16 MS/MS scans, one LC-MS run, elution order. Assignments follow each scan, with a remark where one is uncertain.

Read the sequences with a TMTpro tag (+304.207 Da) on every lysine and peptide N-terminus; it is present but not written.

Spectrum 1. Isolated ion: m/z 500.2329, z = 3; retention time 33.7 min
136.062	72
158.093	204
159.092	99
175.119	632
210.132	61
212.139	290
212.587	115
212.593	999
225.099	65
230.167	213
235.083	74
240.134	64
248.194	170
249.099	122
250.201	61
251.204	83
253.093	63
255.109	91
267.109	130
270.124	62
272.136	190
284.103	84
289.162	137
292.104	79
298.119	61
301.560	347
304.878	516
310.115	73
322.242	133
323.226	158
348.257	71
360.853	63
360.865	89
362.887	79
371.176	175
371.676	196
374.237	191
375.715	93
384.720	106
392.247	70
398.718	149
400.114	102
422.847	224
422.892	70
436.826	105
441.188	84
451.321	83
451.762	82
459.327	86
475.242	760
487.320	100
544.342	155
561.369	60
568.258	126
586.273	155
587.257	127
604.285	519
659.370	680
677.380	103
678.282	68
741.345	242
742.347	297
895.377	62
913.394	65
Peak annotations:
175.119 → y1+ +R
289.162 → y2+ +N
475.242 → y3+ +W
604.285 → y4+ +E
741.345 → y5+ +H
371.176 → y5++
913.394 → y7+ +GD
158.093 → y1-NH3+
272.136 → y2-NH3+
586.273 → y4-H2O+
587.257 → y4-NH3+
895.377 → y7-H2O+
487.320 → b2-H3PO4+
544.342 → b3-H3PO4+
659.370 → b4-H3PO4+
398.718 → b5-H3PO4++
225.099 → int. DH-CO
249.099 → int. HE-H2O
253.093 → int. DH
267.109 → int. HE
310.115 → int. GDH
159.092 → imm W
371.676 → y5++ M+1
742.347 → y5+ M+1
Top hit: S[Phospho]LGDHEWNR via the M+1 peak
Match confidence: 0.99
Modified residues: phosphorylation on S1
Calculated mass: 1496.6734 Da
Neutral mass: 1497.677 Da (M+1 peak)
Order not shown by the fragments: S1-L2, G3-D4

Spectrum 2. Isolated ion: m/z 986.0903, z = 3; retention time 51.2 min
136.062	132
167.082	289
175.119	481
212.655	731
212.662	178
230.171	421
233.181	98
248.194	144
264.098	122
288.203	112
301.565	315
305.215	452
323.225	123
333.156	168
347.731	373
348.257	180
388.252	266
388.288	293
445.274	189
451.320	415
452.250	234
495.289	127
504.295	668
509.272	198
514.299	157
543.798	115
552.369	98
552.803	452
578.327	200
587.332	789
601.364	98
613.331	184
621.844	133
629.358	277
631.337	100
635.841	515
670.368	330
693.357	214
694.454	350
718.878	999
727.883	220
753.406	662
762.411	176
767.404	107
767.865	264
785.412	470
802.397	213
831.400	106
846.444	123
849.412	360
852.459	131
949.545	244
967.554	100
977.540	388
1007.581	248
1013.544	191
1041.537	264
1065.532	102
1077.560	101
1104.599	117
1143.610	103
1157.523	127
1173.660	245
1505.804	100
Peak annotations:
175.119 → y1+ +R
694.454 → y3+ +SK
347.731 → y3++
1007.581 → y6+ +PTD
504.295 → y6++
452.250 → b1+ +M[Oxidation]
509.272 → b2+ +G
693.357 → b4+ +PS
1157.523 → b8+
495.289 → y6-H2O++
1173.660 → y8-H3PO4+
587.332 → y8-H3PO4++
445.274 → b2-CH4SO+
629.358 → b4-CH4SO+
849.412 → b6-H3PO4+
578.327 → a3+
305.215 → whole tag
Top hit: M[Oxidation]GPSSS[Phospho]PIPS[Phospho]PS[Phospho]PS[Phospho]PTDSKR
Match confidence: 0.60
Close rivals: M[Oxidation]GPSS[Phospho]SPIPS[Phospho]PS[Phospho]PS[Phospho]PTDSKR (0.25)
The fragments leave the site open.
Neutral mass: 2955.249 Da

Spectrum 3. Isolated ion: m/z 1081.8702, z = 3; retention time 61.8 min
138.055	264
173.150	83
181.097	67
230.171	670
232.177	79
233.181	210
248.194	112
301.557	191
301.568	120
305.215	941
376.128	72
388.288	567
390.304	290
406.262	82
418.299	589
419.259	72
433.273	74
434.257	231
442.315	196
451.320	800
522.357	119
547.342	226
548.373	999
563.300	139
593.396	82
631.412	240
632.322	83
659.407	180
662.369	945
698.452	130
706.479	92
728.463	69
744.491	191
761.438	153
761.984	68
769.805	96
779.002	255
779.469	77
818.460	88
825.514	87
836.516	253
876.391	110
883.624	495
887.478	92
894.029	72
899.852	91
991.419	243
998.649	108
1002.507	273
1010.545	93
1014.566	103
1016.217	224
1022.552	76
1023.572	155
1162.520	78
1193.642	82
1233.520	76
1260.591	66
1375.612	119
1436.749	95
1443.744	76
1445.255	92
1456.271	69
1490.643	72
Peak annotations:
451.320 → y1+ +K
883.624 → y2+ +K
442.315 → y2++
998.649 → y3+ +D
744.491 → y5++ +GK
418.299 → b1+ +I
547.342 → b2+ +E
662.369 → b3+ +D
761.438 → b4+ +V
818.460 → b5+ +G
779.002 → y6-H3PO4++
836.516 → y7-H3PO4++
894.029 → y8-H3PO4++
887.478 → b6-H3PO4+
1002.507 → b7-H3PO4+
1260.591 → b9-H3PO4+
1375.612 → b10-H3PO4+
1490.643 → b11-H3PO4+
390.304 → a1+
305.215 → whole tag
Top hit: IEDVGS[Phospho]DEEDDS[Phospho]GKDKK via the M+1 peak
Match confidence: 0.99
Modified residues: phosphorylation on S6 and phosphorylation on S12
Calculated mass: 3241.5787 Da
Neutral mass: 3242.589 Da (M+1 peak)
Order not shown by the fragments: S6-S12, G13-K14

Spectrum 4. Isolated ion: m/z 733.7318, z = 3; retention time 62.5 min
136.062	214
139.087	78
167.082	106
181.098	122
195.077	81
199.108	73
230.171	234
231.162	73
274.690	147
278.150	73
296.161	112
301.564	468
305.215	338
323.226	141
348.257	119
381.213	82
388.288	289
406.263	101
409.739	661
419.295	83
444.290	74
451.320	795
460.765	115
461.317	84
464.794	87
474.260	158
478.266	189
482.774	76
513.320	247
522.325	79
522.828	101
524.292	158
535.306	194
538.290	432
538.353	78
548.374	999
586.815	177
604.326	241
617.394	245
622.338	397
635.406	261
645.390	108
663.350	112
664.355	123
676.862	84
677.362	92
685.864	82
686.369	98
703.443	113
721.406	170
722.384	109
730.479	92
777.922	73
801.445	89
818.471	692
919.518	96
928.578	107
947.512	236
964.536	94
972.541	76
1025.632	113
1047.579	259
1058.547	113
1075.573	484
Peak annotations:
451.320 → y1+ +K
548.374 → y2+ +P
274.690 → y2++
461.317 → b1+ +R
231.162 → b1++
703.443 → b3+ +LE
818.471 → b4+ +D
409.739 → b4++
947.512 → b5+ +E
474.260 → b5++
1075.573 → b6+ +Q
538.290 → b6++
586.815 → b7++ +P
685.864 → b9++ +PT
617.394 → y3-H3PO4+
730.479 → y4-H3PO4+
928.578 → y6-H3PO4+
464.794 → y6-H3PO4++
1025.632 → y7-H3PO4+
513.320 → y7-H3PO4++
801.445 → b4-NH3+
1058.547 → b6-NH3+
676.862 → b9-H2O++
919.518 → a5+
1047.579 → a6+
181.098 → int. PT-H2O
199.108 → int. PT
278.150 → int. PPT-H2O
296.161 → int. PPT
305.215 → whole tag
677.362 → b9-H2O++ M+1
686.369 → b9++ M+1
Top hit: RLEDEQPPTLS[Phospho]PK via the M+1 peak
Match confidence: 0.55
Close rivals: RLEDEQPPT[Phospho]LSPK via the M+1 peak (0.40)
The fragments leave the site open.
Neutral mass: 2198.174 Da (M+1 peak)

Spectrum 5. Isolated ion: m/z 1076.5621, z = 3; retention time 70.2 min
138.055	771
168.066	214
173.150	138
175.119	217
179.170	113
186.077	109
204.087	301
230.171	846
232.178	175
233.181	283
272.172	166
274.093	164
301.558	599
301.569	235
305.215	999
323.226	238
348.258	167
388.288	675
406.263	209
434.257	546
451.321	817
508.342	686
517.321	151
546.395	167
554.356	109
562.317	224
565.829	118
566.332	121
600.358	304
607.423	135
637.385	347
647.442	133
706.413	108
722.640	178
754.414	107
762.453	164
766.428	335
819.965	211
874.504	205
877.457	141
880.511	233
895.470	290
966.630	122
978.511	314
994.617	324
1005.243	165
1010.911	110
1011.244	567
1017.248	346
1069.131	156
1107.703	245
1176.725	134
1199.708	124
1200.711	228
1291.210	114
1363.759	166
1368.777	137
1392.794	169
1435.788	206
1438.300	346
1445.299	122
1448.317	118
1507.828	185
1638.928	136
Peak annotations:
451.321 → y1+ +K
508.342 → y2+ +G
637.385 → y3+ +E
766.428 → y4+ +E
895.470 → y5+ +E
434.257 → b1+ +E
562.317 → b2+ +Q
994.617 → b3+ +K
1107.703 → b4+ +L
554.356 → b4++
877.457 → y5-H2O+
978.511 → y6-H3PO4+
762.453 → y8-H3PO4++
1638.928 → y9-H3PO4+
819.965 → y9-H3PO4++
1176.725 → b5-H3PO4+
1392.794 → b7-H3PO4+
1507.828 → b8-H3PO4+
754.414 → b8-H3PO4++
406.263 → a1+
966.630 → a3+
305.215 → whole tag
Top hit: EQKLS[Phospho]TDDLKT[Phospho]EEEGK via the M+1 peak
Match confidence: 0.70
Close rivals: EQKLST[Phospho]DDLKT[Phospho]EEEGK via the M+1 peak (0.25)
The fragments leave the site open.
Neutral mass: 3226.664 Da (M+1 peak)

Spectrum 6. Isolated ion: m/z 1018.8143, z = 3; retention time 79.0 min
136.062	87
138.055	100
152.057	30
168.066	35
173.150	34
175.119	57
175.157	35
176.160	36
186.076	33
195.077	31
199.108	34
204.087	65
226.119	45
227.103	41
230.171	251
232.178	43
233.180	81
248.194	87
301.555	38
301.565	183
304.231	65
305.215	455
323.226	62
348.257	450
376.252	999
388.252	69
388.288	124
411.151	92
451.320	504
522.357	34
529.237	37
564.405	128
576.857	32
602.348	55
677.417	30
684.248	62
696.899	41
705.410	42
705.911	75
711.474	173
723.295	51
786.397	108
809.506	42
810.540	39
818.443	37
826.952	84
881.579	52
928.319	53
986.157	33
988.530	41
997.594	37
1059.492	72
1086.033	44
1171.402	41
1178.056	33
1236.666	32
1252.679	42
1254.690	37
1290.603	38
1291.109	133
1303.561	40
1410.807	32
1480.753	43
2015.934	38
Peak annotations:
451.320 → y1+ +K
564.405 → y2+ +L
711.474 → y3+ +F
810.540 → y4+ +V
881.579 → y5+ +A
576.857 → y7++ +RD
705.410 → y9++ +QE
826.952 → y11++ +QD
376.252 → b1+ +A
602.348 → b3+ +PE
696.899 → y9-NH3++
818.443 → y11-NH3++
1290.603 → y20-H3PO4++
786.397 → b5-H3PO4+
1059.492 → b8-H3PO4+
1303.561 → b10-H3PO4+
348.257 → a1+
199.108 → int. PE-CO
227.103 → int. PE
529.237 → int. DQER
305.215 → whole tag
705.911 → y9++ M+1
1291.109 → y20-H3PO4++ M+1
Top hit: APES[Phospho]DTGDEDQDQERDAVFLK via the M+1 peak
Match confidence: 0.80
Close rivals: APESDT[Phospho]GDEDQDQERDAVFLK via the M+1 peak (0.20)
The fragments leave the site open.
Neutral mass: 3053.421 Da (M+1 peak)

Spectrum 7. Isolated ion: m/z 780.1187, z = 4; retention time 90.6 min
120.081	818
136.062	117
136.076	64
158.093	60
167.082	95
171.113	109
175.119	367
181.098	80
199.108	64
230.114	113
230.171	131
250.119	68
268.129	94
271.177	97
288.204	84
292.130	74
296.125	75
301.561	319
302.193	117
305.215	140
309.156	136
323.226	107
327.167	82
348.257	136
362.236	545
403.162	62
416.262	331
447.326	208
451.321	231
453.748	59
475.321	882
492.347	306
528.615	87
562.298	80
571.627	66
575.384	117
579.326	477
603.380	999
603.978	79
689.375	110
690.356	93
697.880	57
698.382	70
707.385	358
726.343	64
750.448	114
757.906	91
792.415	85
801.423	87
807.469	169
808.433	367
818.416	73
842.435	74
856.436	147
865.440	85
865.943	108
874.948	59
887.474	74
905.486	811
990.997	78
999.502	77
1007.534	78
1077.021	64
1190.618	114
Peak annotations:
175.119 → y1+ +R
288.204 → y2+ +L
416.262 → y4+ +GA
579.326 → y5+ +Y
707.385 → y6+ +Q
808.433 → y7+ +T
905.486 → y8+ +P
1190.618 → y11+ +PST
362.236 → b1+ +G
475.321 → b2+ +L
603.380 → b3+ +Q
750.448 → b4+ +F
807.469 → b5+ +G
158.093 → y1-NH3+
271.177 → y2-NH3+
562.298 → y5-NH3+
690.356 → y6-NH3+
887.474 → y8-H2O+
697.880 → b10-H3PO4++
447.326 → a2+
575.384 → a3+
171.113 → int. TP-CO
181.098 → int. TP-H2O
199.108 → int. TP
230.114 → int. TQ
292.130 → int. QY
309.156 → int. PTQ-H2O
327.167 → int. PTQ
120.081 → imm F
136.076 → imm Y
305.215 → whole tag
698.382 → b10-H3PO4++ M+1
Top hit: GLQFGS[Phospho]SFQRHS[Phospho]EPSTPTQYGALR via the M+2 peak
Match confidence: 0.40
Close rivals: GLQFGSS[Phospho]FQRHS[Phospho]EPSTPTQYGALR via the M+2 peak (0.30); GLQFGS[Phospho]S[Phospho]FQRHSEPSTPTQYGALR via the M+2 peak (0.10); GLQFGS[Phospho]SFQRHSEPST[Phospho]PTQYGALR via the M+2 peak (0.05)
The fragments leave the site open.
Neutral mass: 3116.446 Da (M+2 peak)

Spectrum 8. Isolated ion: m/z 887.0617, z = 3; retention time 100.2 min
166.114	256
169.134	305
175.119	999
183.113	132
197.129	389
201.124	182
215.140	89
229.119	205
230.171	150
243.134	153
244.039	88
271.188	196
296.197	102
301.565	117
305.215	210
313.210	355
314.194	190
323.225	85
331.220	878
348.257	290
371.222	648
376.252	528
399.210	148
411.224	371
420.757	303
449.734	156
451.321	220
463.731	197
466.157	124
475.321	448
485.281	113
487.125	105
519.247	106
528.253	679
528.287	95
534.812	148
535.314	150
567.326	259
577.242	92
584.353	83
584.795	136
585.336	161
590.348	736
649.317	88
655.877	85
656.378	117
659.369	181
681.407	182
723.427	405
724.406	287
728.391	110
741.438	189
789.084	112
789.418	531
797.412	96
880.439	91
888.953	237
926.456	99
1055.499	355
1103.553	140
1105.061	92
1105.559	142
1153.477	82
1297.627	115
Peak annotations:
175.119 → y1+ +R
331.220 → y2+ +R
166.114 → y2++
741.438 → y6+
371.222 → y6++
420.757 → y7++ +V
485.281 → y8++ +E
534.812 → y9++ +V
655.877 → y11++ +IE
376.252 → b1+ +A
475.321 → b2+ +V
590.348 → b3+ +D
313.210 → y2-H2O+
314.194 → y2-NH3+
528.287 → y4-NH3+
723.427 → y6-H2O+
724.406 → y6-NH3+
659.369 → b4-H3PO4+
348.257 → a1+
169.134 → int. VP-CO
197.129 → int. VP
201.124 → int. EV-CO
215.140 → int. EI-CO
229.119 → int. EV
243.134 → int. EI
296.197 → int. VPV
411.224 → int. PVVD
567.326 → int. PVVDR
305.215 → whole tag
535.314 → y9++ M+1
656.378 → y11++ M+1
Top hit: AVDS[Phospho]S[Phospho]S[Phospho]EEIEVEVPVVDRR
Match confidence: 0.98
Modified residues: phosphorylation on S4, phosphorylation on S5 and phosphorylation on S6
Calculated mass: 2658.1553 Da
Neutral mass: 2658.163 Da
Order not shown by the fragments: S4-E8, I9-E10, P14-D17

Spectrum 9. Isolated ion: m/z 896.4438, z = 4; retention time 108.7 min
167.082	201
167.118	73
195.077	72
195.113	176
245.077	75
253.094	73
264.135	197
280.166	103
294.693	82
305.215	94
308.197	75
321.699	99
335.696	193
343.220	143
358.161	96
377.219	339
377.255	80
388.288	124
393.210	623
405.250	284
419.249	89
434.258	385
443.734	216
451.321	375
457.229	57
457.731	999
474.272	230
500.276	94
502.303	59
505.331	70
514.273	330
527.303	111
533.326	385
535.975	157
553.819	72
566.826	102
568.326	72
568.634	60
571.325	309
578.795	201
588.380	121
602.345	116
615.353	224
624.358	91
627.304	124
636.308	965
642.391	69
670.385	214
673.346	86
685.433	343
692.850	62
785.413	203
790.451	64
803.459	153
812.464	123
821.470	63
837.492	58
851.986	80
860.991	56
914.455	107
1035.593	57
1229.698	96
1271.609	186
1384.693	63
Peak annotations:
451.321 → y1+ +K
588.380 → y2+ +H
294.693 → y2++
685.433 → y3+ +P
343.220 → y3++
673.346 → y9++
434.258 → b1+ +E
533.326 → b2+ +V
670.385 → b3+ +H
335.696 → b3++
785.413 → b4+ +D
393.210 → b4++
914.455 → b5+ +E
457.731 → b5++
514.273 → b6++ +L
578.795 → b7++ +E
1271.609 → b8+ +D
636.308 → b8++
1384.693 → b9+ +L
692.850 → b9++
527.303 → y7-H3PO4++
624.358 → y9-H3PO4++
821.470 → y13-H3PO4++
627.304 → b8-H2O++
505.331 → a2+
642.391 → a3+
167.118 → int. PP-CO
195.113 → int. PP
245.077 → int. DE
253.094 → int. HD
308.197 → int. PPL
358.161 → int. DEL
405.250 → int. PPPL
502.303 → int. PPPPL
305.215 → whole tag
Top hit: EVHDELEDLPS[Phospho]PPPPLSPPPTTS[Phospho]PHK via the M+1 peak
Match confidence: 0.50
Close rivals: EVHDELEDLPS[Phospho]PPPPLSPPPT[Phospho]TSPHK via the M+1 peak (0.20); EVHDELEDLPS[Phospho]PPPPLSPPPTT[Phospho]SPHK via the M+1 peak (0.10); EVHDELEDLPSPPPPLS[Phospho]PPPTTS[Phospho]PHK via the M+1 peak (0.10)
The fragments leave the site open.
Neutral mass: 3581.746 Da (M+1 peak)

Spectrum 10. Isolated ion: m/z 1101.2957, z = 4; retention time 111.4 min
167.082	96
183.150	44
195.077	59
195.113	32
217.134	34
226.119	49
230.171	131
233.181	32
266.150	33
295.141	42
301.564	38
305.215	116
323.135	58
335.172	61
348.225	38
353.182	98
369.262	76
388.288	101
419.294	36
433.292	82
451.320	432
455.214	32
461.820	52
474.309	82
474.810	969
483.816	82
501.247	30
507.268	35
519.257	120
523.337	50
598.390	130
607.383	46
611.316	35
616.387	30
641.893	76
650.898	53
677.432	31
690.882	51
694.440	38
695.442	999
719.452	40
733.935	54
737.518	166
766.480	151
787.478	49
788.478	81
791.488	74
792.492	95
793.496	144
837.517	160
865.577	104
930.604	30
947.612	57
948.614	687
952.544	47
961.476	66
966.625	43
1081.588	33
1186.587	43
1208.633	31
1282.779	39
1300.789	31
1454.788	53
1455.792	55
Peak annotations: no assignments
Top hit: no confident match
Neutral mass: 4401.154 Da

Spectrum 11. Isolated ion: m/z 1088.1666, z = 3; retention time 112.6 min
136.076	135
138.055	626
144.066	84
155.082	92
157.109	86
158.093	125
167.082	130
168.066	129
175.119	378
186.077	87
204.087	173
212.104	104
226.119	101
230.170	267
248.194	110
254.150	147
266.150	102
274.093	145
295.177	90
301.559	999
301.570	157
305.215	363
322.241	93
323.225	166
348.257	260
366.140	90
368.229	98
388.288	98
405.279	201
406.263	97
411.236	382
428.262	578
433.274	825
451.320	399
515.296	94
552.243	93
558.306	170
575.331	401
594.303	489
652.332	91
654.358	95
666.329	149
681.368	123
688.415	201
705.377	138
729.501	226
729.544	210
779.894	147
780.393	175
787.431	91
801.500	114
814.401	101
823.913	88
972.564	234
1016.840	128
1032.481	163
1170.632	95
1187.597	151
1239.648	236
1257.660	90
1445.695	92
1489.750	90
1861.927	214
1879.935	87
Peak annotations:
175.119 → y1+ +R
428.262 → y4+ +PGV
575.331 → y5+ +F
688.415 → y6+ +I
801.500 → y7+ +L
972.564 → y9+ +GN
433.274 → b1+ +Q
157.109 → y1-H2O+
158.093 → y1-NH3+
411.236 → y4-NH3+
558.306 → y5-NH3+
1170.632 → y11-H3PO4+
1257.660 → y12-H3PO4+
1187.597 → b8-H3PO4+
594.303 → b8-H3PO4++
666.329 → b10-H3PO4++
779.894 → b12-H3PO4++
405.279 → a1+
254.150 → int. PGV
136.076 → imm Y
305.215 → whole tag
780.393 → b12-H3PO4++ M+1
Top hit: QPS[Phospho]RESTDGSINSYSS[Phospho]EGNLIFPGVR via the M+1 peak
Match confidence: 0.30
Close rivals: QPSRES[Phospho]TDGSINSYSS[Phospho]EGNLIFPGVR via the M+1 peak (0.20); QPSREST[Phospho]DGSINSYSS[Phospho]EGNLIFPGVR via the M+1 peak (0.10); QPS[Phospho]RESTDGSINSYS[Phospho]SEGNLIFPGVR via the M+1 peak (0.10)
The fragments leave the site open.
Neutral mass: 3261.478 Da (M+1 peak)

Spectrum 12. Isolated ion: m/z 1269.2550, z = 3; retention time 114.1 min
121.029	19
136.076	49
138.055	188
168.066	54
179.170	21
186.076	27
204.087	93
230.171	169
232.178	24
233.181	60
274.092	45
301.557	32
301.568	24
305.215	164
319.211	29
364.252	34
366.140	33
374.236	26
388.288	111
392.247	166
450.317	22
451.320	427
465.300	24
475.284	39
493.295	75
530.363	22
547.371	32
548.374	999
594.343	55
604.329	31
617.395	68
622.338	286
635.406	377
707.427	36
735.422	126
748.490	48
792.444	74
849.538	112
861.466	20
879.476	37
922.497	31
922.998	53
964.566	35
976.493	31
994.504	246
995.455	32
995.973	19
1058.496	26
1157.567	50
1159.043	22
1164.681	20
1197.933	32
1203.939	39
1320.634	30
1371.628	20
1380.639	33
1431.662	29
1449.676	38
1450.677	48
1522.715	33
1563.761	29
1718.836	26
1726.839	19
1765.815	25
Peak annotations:
451.320 → y1+ +K
548.374 → y2+ +P
635.406 → y3+ +S
748.490 → y4+ +I
849.538 → y5+ +T
964.566 → y6+ +D
1164.681 → y8+ +SL
392.247 → b1+ +S
493.295 → b2+ +T
622.338 → b3+ +E
735.422 → b4+ +L
792.444 → b5+ +G
879.476 → b6+ +S
994.504 → b7+ +D
1157.567 → b8+ +Y
1320.634 → b9+ +Y
1449.676 → b10+ +E
530.363 → y2-H2O+
617.395 → y3-H2O+
475.284 → b2-H2O+
604.329 → b3-H2O+
861.466 → b6-H2O+
976.493 → b7-H2O+
1431.662 → b10-H2O+
364.252 → a1+
465.300 → a2+
594.343 → a3+
707.427 → a4+
136.076 → imm Y
305.215 → whole tag
1450.677 → b10+ M+1
Top hit: STELGSDYYELS[Phospho]DSRGS[Phospho]AQESLDTISPK via the M+2 peak
Match confidence: 0.35
Close rivals: STELGSDYYELSDS[Phospho]RGS[Phospho]AQESLDTISPK via the M+2 peak (0.30); STELGSDYYELS[Phospho]DS[Phospho]RGSAQESLDTISPK via the M+2 peak (0.25)
The fragments leave the site open.
Neutral mass: 3804.743 Da (M+2 peak)

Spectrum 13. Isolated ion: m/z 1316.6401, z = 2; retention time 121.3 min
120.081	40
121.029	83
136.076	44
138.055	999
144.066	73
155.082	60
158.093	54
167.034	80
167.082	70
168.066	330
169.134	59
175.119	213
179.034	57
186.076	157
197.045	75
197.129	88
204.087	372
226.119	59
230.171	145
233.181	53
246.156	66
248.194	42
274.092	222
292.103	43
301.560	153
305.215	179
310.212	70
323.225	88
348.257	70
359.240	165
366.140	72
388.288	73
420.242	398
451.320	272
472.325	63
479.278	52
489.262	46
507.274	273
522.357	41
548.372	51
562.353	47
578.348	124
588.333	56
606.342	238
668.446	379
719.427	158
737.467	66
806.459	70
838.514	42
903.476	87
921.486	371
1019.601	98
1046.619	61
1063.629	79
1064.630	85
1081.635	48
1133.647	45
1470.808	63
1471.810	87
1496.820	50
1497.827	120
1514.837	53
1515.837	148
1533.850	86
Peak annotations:
175.119 → y1+ +R
246.156 → y2+ +A
359.240 → y3+ +L
472.325 → y4+ +I
668.446 → y6+ +PV
1081.635 → y10+
420.242 → b1+ +N[Deamidated]
158.093 → y1-NH3+
737.467 → y7-H2O+
838.514 → y8-H2O+
1063.629 → y10-H2O+
489.262 → b2-H3PO4+
588.333 → b3-H3PO4+
310.212 → int. PVI
305.215 → whole tag
1064.630 → y10-H2O+ M+1
Top hit: N[Deamidated]S[Phospho]VLS[Phospho]DPGLDSPQTSPVILAR via the M+1 peak
Match confidence: 0.80
Neutral mass: 2631.266 Da (M+1 peak)

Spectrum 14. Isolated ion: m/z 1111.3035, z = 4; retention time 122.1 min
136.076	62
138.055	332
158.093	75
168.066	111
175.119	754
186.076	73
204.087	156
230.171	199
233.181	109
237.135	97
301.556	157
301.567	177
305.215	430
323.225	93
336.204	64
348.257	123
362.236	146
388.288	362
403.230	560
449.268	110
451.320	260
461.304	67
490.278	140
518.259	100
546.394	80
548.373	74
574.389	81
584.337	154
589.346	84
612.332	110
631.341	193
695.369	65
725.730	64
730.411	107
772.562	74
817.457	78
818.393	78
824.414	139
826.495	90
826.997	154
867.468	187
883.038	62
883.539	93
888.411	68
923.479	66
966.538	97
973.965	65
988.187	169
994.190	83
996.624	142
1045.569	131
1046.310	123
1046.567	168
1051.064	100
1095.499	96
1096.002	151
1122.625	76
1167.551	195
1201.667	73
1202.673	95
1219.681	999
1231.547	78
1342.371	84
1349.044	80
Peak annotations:
175.119 → y1+ +R
403.230 → y3+ +ID
518.259 → y4+ +D
631.341 → y5+ +I
730.411 → y6+ +V
867.468 → y7+ +H
966.538 → y8+ +V
1122.625 → y10+ +GV
1219.681 → y11+ +P
826.495 → y12++ +K
883.038 → y13++ +L
362.236 → b1+ +G
449.268 → b2+ +S
612.332 → b3+ +Y
888.411 → b5+ +M[Oxidation]E
1231.547 → b8+ +VED
158.093 → y1-NH3+
1201.667 → y11-H2O+
695.369 → b4-CH4SO+
824.414 → b5-CH4SO+
923.479 → b6-CH4SO+
1167.551 → b8-CH4SO+
584.337 → a3+
237.135 → int. VH
336.204 → int. VVH
490.278 → int. PGVVH
546.394 → int. LK
589.346 → int. PGVVHV
772.562 → int. LILK
136.076 → imm Y
305.215 → whole tag
826.997 → y12++ M+1
883.539 → y13++ M+1
1202.673 → y11-H2O+ M+1
Top hit: GSYM[Oxidation]EVEDNRS[Phospho]QVET[Phospho]EDLILKPGVVHVIDIDR via the M+2 peak
Match confidence: 0.95
Modified residues: oxidation on M4, phosphorylation on S11 and phosphorylation on T15
Calculated mass: 4439.1618 Da
Neutral mass: 4441.185 Da (M+2 peak)
Order not shown by the fragments: M4-E5, V6-D8, N9-I19, G23-V24, I30-D31

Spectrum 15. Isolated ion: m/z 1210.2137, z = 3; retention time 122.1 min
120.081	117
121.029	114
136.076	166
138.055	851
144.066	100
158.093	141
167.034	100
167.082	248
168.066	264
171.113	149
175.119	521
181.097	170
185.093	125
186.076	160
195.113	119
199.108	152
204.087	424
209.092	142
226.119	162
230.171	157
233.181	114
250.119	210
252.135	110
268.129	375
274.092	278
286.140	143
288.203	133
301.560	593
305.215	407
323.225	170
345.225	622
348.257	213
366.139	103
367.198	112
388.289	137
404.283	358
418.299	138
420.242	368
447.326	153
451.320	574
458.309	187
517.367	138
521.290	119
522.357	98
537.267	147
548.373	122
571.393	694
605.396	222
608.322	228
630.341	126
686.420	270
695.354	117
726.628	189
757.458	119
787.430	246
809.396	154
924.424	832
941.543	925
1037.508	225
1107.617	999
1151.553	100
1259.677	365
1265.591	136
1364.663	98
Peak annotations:
175.119 → y1+ +R
288.203 → y2+ +L
345.225 → y3+ +G
458.309 → y4+ +L
571.393 → y5+ +L
686.420 → y6+ +D
757.458 → y7+ +A
941.543 → y9+ +PS
420.242 → b1+ +D
521.290 → b2+ +T
608.322 → b3+ +S
695.354 → b4+ +S
809.396 → b5+ +N
924.424 → b6+ +D
1037.508 → b7+ +I
1151.553 → b8+ +N
1265.591 → b10+ +GG
1364.663 → b11+ +V
158.093 → y1-NH3+
1107.617 → y11-H3PO4+
167.082 → int. PS-H2O
171.113 → int. LG
185.093 → int. PS
268.129 → int. GVE-H2O
286.140 → int. GVE
305.215 → whole tag
Top hit: DTSSNDINGGVEPT[Phospho]PSTVST[Phospho]PS[Phospho]PSADLLGLR
Match confidence: 0.30
Close rivals: DTSSNDINGGVEPTPSTVS[Phospho]T[Phospho]PS[Phospho]PSADLLGLR (0.15); DTSSNDINGGVEPT[Phospho]PSTVS[Phospho]TPS[Phospho]PSADLLGLR (0.10); DTSSNDINGGVEPTPS[Phospho]TVST[Phospho]PS[Phospho]PSADLLGLR (0.10)
The fragments leave the site open.
Neutral mass: 3627.619 Da

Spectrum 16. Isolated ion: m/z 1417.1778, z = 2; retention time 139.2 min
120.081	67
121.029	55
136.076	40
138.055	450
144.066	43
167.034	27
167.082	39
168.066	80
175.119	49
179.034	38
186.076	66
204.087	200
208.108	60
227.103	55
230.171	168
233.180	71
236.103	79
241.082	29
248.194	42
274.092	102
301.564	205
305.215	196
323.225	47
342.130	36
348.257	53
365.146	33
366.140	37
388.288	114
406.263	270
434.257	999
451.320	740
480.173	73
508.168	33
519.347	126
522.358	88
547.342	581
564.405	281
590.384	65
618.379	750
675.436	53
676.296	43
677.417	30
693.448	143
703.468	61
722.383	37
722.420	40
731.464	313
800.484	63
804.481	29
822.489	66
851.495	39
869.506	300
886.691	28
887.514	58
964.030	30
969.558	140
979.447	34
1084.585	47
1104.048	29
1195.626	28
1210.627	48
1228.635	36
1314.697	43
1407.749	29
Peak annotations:
451.320 → y1+ +K
564.405 → y2+ +L
693.448 → y3+ +E
822.489 → y4+ +E
969.558 → y5+ +F
1084.585 → y6+ +D
434.257 → b1+ +E
547.342 → b2+ +L
618.379 → b3+ +A
731.464 → b4+ +L
675.436 → y3-H2O+
804.481 → y4-H2O+
1195.626 → y7-NH3+
800.484 → b5-H2O+
887.514 → b6-H3PO4+
1228.635 → b9-H3PO4+
406.263 → a1+
519.347 → a2+
590.384 → a3+
703.468 → a4+
227.103 → int. PE
342.130 → int. PED
120.081 → imm F
305.215 → whole tag
Top hit: ELALSS[Phospho]PEDLT[Phospho]QDFEELK via the M+1 peak
Match confidence: 0.60
Close rivals: ELALS[Phospho]SPEDLT[Phospho]QDFEELK via the M+1 peak (0.35)
The fragments leave the site open.
Neutral mass: 2832.341 Da (M+1 peak)

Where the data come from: The sample under study is from Mus musculus. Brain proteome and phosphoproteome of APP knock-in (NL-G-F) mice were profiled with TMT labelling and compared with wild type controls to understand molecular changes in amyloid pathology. Sample conditions: material: brain. Enzyme used for proteolysis: trypsin. For these measurements the instrument was Q Exactive HF and fragmentation was done by HCD.